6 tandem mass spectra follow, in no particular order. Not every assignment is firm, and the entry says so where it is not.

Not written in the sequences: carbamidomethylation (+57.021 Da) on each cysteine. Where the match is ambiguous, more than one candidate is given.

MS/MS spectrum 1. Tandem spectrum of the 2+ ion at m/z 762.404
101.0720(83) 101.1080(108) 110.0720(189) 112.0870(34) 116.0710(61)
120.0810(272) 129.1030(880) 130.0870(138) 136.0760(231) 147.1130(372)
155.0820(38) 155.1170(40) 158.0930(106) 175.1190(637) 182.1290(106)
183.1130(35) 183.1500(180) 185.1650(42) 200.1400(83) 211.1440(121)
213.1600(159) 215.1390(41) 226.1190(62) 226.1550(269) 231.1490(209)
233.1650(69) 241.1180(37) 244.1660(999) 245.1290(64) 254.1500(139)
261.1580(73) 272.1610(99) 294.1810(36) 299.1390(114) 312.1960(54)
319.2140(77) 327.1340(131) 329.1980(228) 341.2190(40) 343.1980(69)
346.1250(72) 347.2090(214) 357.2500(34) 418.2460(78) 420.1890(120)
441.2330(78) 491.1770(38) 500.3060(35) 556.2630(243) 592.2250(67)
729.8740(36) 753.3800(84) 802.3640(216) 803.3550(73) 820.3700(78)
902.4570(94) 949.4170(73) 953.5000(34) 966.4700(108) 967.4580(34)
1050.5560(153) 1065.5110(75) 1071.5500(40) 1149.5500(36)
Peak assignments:
ion	m/z
a1	101.1080
Imm-F	120.0810
y1-H2O	129.1030
y1-NH3	130.0870
Imm-Y	136.0760
y1	147.1130
b2-H2O	182.1290
b2-NH3	183.1130
b2	200.1400
y2-H2O	226.1550
y2	244.1660
a3	319.2140
b3-H2O	329.1980
int. TED	346.1250
b3	347.2090
y3	357.2500
int. PITE	441.2330
int. PITED	556.2630
b8	902.4570
y8	966.4700
b9	1065.5110
b10-NH3	1149.5500
Sequence: KAFPITEDYTIPK with an M+1 precursor
ID confidence: probable
Modified residues: none

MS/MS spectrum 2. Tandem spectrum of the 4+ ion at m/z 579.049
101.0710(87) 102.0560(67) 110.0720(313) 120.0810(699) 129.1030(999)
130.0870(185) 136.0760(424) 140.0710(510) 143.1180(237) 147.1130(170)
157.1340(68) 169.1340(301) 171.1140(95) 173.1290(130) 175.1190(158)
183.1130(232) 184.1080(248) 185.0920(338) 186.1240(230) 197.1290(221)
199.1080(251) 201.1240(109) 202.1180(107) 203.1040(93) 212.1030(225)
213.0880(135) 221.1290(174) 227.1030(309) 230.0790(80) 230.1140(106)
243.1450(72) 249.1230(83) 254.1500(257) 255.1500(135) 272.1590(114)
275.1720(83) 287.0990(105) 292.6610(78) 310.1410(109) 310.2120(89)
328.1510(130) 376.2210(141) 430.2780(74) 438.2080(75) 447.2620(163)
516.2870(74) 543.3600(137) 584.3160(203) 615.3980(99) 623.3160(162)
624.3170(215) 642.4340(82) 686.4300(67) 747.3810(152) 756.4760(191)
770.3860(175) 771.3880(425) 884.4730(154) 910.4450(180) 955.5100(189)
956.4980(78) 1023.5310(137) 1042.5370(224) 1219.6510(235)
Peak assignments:
ion	m/z
a1	101.0710
Imm-E	102.0560
Imm-H	110.0720
Imm-F	120.0810
y1-H2O	129.1030
y1-NH3	130.0870
Imm-Y	136.0760
y1	147.1130
y2-NH3	201.1240
a2	202.1180
b2-H2O	212.1030
b2-NH3	213.0880
b2	230.1140
int. GGK	243.1450
y3	275.1720
y6++	292.6610
b3-NH3	310.1410
int. PVL	310.2120
int. TPE	328.1510
y4	376.2210
y5	447.2620
y6	584.3160
y7	747.3810
y8	910.4450
y9	1023.5310
y11	1219.6510
Sequence: QTPETFFGGKPVLYYHATGAK with an M+1 precursor
ID confidence: confident
Modified residues: none

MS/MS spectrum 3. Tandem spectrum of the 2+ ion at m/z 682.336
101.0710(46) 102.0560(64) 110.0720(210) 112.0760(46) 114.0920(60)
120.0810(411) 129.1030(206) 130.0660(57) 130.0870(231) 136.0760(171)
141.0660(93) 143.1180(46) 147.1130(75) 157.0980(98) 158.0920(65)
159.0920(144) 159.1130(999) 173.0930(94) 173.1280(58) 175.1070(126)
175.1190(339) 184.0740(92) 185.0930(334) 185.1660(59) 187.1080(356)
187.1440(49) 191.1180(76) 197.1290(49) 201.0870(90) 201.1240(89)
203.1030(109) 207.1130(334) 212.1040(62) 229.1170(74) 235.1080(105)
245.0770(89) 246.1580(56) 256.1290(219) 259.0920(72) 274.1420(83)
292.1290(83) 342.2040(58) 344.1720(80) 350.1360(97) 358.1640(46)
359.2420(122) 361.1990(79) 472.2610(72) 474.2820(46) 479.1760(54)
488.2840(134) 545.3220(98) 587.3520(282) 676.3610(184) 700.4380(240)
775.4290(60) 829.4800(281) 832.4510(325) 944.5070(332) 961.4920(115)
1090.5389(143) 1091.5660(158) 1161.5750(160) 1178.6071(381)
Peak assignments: none made
Sequence: no confident match

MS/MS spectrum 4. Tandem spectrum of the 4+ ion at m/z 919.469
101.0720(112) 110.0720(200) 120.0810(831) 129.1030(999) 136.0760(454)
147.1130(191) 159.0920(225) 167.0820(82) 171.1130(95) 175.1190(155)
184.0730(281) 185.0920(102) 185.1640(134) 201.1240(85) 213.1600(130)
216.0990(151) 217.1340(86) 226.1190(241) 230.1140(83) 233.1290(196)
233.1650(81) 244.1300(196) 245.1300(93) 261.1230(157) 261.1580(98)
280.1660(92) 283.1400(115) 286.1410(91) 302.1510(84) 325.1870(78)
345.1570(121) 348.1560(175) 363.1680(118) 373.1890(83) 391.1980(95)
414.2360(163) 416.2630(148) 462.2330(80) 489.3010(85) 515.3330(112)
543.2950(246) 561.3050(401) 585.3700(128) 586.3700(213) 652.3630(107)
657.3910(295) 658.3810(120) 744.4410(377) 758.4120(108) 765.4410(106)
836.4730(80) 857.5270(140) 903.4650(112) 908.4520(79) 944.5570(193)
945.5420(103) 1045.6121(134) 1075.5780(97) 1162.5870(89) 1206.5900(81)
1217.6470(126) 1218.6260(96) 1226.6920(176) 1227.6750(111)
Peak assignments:
ion	m/z
Imm-Q	101.0720
Imm-H	110.0720
Imm-F	120.0810
Imm-Y	136.0760
b2	171.1130
y1	175.1190
int. SAA	230.1140
b3	286.1410
int. PYS	348.1560
int. DKF	391.1980
b4	414.2360
y4	416.2630
y5	515.3330
b5-H2O	543.2950
b5	561.3050
y6	586.3700
y8	744.4410
y9	857.5270
b8	908.4520
y10	944.5570
y11	1045.6121
Sequence: LGDKFPYSPSLFLEQFHSEYDKTSLSAAVALGR with an M+1 precursor
ID confidence: probable
Modified residues: none

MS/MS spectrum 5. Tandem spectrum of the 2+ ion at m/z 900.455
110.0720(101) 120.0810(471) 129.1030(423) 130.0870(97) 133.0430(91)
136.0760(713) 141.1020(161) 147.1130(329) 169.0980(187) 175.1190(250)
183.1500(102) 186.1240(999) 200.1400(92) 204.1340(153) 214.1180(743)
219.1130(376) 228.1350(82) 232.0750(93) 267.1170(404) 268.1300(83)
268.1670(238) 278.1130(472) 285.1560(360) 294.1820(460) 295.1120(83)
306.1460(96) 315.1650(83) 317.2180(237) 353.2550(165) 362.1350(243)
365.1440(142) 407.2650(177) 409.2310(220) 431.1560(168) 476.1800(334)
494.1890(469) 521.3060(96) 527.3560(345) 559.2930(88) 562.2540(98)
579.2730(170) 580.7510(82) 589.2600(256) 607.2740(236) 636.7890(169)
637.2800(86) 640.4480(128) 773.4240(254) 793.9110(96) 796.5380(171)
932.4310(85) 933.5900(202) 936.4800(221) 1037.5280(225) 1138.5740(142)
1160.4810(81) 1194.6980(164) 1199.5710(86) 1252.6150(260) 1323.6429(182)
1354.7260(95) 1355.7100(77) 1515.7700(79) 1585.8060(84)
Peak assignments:
ion	m/z
Imm-H	110.0720
Imm-F	120.0810
y1-H2O	129.1030
y1-NH3	130.0870
Imm-C(cam)	133.0430
y1	147.1130
a2	186.1240
b2	214.1180
b3-NH3	268.1300
int. PLG	268.1670
b3	285.1560
y3	317.2180
y5	527.3560
b11++	636.7890
y6	640.4480
y7	796.5380
y8	933.5900
y11	1194.6980
y12	1354.7260
y14	1585.8060
Sequence: NVACCGGFHRLPLGIK with an M+1 precursor
ID confidence: unlikely

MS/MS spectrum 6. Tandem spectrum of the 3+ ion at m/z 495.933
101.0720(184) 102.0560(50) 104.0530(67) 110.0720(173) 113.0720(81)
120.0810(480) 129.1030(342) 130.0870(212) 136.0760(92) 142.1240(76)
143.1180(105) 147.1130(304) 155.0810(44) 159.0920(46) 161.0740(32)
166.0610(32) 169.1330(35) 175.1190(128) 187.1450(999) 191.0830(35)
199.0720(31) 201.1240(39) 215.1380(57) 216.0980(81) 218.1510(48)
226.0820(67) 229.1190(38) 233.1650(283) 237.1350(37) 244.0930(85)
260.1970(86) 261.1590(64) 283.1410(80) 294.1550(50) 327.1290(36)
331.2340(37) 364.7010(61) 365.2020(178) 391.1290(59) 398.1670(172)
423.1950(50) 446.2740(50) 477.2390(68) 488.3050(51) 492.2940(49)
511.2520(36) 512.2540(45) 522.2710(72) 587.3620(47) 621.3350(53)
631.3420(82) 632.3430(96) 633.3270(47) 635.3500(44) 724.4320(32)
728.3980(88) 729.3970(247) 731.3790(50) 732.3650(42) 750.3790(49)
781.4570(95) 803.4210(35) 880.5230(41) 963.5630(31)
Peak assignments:
ion	m/z
Imm-E	102.0560
Imm-M	104.0530
Imm-H	110.0720
y1-H2O	129.1030
y1-NH3	130.0870
y1	147.1130
a2	187.1450
b2	215.1380
y2	260.1970
int. VGH	294.1550
int. NEM[Oxidation]	391.1290
int. GHVE	423.1950
y4	488.3050
y6	724.4320
y7	781.4570
y8	880.5230
y9-CH4SO	963.5630
Sequence: TINEM[Oxidation]VGHVEVLK with an M+1 precursor
ID confidence: confident
Modified residues: oxidation on M5

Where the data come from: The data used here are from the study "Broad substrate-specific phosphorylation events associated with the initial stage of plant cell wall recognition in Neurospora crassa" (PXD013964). Organism of origin: Neurospora crassa. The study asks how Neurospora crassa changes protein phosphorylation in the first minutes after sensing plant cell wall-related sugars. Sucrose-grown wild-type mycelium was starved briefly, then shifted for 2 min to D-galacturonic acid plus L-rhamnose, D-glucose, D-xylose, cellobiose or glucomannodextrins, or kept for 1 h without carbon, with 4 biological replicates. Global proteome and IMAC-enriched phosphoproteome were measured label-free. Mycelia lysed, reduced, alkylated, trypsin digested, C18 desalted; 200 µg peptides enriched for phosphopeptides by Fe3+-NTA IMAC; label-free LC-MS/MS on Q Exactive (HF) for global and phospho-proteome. The sample: strain: FGSC 2489; genotype: wild type; medium: Vogel's salts, pre-grown on 2% sucrose; treatment: D-galacturonic acid + L-rhamnose; dose: 1 mM each; time: 2 minute. Cleaved with trypsin.